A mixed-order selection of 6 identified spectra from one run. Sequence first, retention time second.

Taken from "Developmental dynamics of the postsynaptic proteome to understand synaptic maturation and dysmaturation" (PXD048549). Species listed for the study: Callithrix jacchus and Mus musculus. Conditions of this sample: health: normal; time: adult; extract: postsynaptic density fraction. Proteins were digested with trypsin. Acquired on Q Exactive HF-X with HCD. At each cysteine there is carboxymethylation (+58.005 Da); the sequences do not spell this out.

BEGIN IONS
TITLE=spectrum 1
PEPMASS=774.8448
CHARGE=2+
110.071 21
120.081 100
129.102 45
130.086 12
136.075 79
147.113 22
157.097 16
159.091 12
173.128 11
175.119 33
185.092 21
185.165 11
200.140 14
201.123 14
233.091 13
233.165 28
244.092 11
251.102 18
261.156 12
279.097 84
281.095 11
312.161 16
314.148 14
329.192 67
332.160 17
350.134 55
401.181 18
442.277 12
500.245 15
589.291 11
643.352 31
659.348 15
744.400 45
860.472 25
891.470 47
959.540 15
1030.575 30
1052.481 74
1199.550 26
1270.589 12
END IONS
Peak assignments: y1 = 175.12, y3 = 329.19, y4 = 442.28, y6 = 643.35, y7 = 744.40, y8 = 891.47, y9 = 1052.48, y10 = 1199.55, y11 = 1270.59, b2 = 279.10, b3 = 350.13, a2 = 251.10, imm. F = 120.08, imm. Y = 136.08
ID: YDAFCFTSNLPGR
Reliability: secure, 99%
RT: 208.8 min

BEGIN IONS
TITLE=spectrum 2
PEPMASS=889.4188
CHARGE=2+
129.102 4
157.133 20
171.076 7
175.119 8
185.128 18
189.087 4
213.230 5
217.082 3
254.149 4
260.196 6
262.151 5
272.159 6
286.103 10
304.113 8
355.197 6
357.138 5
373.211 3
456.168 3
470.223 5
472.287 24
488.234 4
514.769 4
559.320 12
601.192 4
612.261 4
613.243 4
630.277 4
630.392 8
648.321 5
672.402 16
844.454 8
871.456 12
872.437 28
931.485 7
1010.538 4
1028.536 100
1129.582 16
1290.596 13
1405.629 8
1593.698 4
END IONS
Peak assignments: y1 = 175.12, y2 = 262.15, y4 = 472.29, y5 = 559.32, y6 = 672.40, y8 = 844.45, y9 = 931.49, y10 = 1028.54, y10^2+ = 514.77, y11 = 1129.58, y12 = 1290.60, y13 = 1405.63, y15 = 1593.70, b2 = 185.13, b3 = 272.16, b4 = 373.21, b5 = 488.23, b3-18 = 254.15, b4-18 = 355.20, b5-18 = 470.22, a2 = 157.13, int ST-18 = 171.08, int ST = 189.09, int TD = 217.08, int STD-18 = 286.10, int STD = 304.11, int PSGD = 357.14
ID: ALSTDCTPSGDLSPLSR
Reliability: secure, 99%
RT: 192.6 min

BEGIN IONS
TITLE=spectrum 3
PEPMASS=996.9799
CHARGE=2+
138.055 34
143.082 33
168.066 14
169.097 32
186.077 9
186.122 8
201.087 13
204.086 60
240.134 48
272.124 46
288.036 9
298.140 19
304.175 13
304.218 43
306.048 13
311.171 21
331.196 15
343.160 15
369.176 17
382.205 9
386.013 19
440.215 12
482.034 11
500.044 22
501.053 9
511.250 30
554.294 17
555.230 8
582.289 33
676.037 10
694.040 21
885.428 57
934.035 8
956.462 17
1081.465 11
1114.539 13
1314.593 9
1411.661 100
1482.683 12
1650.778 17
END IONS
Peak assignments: y3 = 331.20, y9 = 885.43, y10 = 956.46, y12 = 1114.54, y14 = 1314.59, y15 = 1411.66, y16 = 1482.68, y18 = 1650.78, b2 = 143.08, b3 = 272.12, b4 = 343.16, b5 = 440.22, b6 = 511.25, b7 = 582.29, a7 = 554.29, int AP = 169.10, int AE = 201.09, int APA = 240.13, int EAP = 298.14, int APAA = 311.17, int AEAP = 369.18
ID: AAEAPAAPAESAAPAAGEEPSK
Reliability: secure, 99%
RT: 133.7 min

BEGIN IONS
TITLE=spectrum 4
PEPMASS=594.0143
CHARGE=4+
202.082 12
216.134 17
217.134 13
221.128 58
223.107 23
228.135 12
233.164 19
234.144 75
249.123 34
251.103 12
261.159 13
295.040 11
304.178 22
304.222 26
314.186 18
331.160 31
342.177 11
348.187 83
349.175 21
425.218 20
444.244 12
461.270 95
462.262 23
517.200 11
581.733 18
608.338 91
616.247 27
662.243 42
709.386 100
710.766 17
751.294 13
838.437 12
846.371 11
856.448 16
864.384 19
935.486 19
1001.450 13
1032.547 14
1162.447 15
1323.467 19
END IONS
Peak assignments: y2 = 234.14, y3 = 348.19, y4 = 461.27, y5 = 608.34, y6 = 709.39, y7 = 856.45, b2 = 251.10, b4 = 517.20, b6 = 751.29, b7 = 864.38, b8 = 1001.45, b9 = 1162.45, b9^2+ = 581.73, b10 = 1323.47, b10^2+ = 662.24, b11^2+ = 710.77, y2-18 = 216.13, y3-17 = 331.16, y4-17 = 444.24, y7-18 = 838.44, y8-18 = 935.49, y9-18 = 1032.55, b7-18 = 846.37, a2 = 223.11, int NS = 202.08, int FT-28 = 221.13, int LN = 228.14, int FL-28 = 233.16, int FT = 249.12, int FL = 261.16
ID: YSEHFSIHCCPPFTFLNSK
Reliability: secure, 99%
RT: 212.3 min

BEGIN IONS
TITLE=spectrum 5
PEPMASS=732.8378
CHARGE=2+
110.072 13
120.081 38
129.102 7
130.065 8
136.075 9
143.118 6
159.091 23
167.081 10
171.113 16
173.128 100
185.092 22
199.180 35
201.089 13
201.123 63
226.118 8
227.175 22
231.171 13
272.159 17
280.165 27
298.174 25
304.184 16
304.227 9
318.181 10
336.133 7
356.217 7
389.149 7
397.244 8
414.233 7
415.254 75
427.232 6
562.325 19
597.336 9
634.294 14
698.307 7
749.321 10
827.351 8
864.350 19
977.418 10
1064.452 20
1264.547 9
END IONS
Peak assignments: y2 = 336.13, y5 = 634.29, y6 = 749.32, y7 = 864.35, y8 = 977.42, y9 = 1064.45, y11 = 1264.55, b2 = 201.12, b3 = 272.16, a2 = 173.13, int LNC = 389.15
ID: SLAESIDDALNCR
Reliability: secure, 99%
RT: 208.7 min

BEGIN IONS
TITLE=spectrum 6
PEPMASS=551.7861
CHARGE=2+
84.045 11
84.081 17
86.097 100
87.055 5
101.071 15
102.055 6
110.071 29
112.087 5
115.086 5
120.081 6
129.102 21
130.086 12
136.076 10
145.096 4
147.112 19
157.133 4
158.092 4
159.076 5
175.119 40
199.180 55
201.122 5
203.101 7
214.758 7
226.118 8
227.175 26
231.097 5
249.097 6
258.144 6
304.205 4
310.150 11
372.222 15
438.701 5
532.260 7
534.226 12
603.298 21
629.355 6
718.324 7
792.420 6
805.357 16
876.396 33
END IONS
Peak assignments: y1 = 175.12, y4 = 532.26, y5 = 603.30, y6 = 718.32, y7 = 805.36, y8 = 876.40, y8^2+ = 438.70, b2 = 227.18, y1-17 = 158.09, a2 = 199.18, int AS = 159.08, imm. L/I = 86.10, imm. H = 110.07, imm. R-17 = 112.09, imm. Y = 136.08
ID: LLASDAGHYR
Reliability: secure, 99%
RT: 56.7 min